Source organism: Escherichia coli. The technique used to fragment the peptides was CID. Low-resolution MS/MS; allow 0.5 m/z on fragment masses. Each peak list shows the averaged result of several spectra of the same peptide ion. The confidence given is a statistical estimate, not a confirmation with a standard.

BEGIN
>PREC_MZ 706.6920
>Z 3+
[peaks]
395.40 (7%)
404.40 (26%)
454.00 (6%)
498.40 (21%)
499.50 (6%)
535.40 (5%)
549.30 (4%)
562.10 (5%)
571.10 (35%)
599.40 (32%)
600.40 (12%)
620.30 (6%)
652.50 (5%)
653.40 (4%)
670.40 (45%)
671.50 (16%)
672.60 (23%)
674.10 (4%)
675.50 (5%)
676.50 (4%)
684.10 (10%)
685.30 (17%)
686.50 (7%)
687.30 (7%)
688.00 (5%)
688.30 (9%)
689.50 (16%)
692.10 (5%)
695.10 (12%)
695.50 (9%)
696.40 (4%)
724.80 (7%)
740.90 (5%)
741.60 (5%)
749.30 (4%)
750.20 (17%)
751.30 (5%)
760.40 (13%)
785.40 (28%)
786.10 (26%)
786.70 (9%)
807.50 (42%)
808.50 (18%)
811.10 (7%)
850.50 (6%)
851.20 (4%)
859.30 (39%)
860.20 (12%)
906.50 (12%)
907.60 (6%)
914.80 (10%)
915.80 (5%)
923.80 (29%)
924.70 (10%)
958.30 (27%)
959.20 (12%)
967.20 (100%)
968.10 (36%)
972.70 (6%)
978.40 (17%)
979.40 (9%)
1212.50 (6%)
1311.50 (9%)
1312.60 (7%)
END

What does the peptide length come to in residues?
Residue count: 19.

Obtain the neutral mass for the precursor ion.
Evaluating 3 × (m/z − 1.00728) gives 2117.054 Da.

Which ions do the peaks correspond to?
y7^2+ = 404.40; y4 = 498.40; y4 iso1 = 499.50; y9^2+ = 535.40; b5 = 549.30; y10^2+ = 571.10; y5 = 599.40; y5 iso1 = 600.40; b6 = 620.30; y6-H2O = 652.50; y6 = 670.40; y6 iso1 = 671.50; y12^2+ = 685.30; b13^2+ = 724.80; y13-H2O^2+ = 740.90; b7 = 749.30; y13^2+ = 750.20; b14^2+ = 760.40; y14^2+ = 785.40; y7 = 807.50; y7 iso1 = 808.50; b15^2+ = 811.10; b16^2+ or y15^2+ = 859.30; y8 = 906.50; y8 iso1 = 907.60; y16^2+ = 923.80; y17^2+ = 967.20; b18^2+ = 972.70; b9 = 978.40; b9 iso1 = 979.40; b11 = 1212.50; b12 = 1311.50; b12 iso1 = 1312.60

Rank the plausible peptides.
1. GKSEFAENDAYVHATPLIR (very high)

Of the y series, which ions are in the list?
y4, y5, y6, y7, y8, y9, y10, y12, y13, y14, y16 and y17.